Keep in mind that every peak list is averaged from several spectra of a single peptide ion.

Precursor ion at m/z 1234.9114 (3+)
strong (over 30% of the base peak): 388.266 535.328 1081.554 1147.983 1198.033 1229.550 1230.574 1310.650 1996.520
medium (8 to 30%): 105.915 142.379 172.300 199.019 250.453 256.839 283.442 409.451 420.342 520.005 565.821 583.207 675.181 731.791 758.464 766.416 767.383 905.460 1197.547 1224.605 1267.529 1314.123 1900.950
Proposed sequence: [+144.1021]-K[+144.1021]NNISSSGC[+57.0215]NGSDNNNNNNVTQTDVAC[+57.0215]FPK[+144.1021] [low, 60%]
Identified fragments: y2+ = 388.266; y10+ = 1310.650; y3+ = 535.328; y8+ = 1081.554; y5+ = 766.416; b4+ = 758.464; y22++ = 1314.123

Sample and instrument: The sample was sourced from Plasmodium falciparum. Dissociation method: HCD.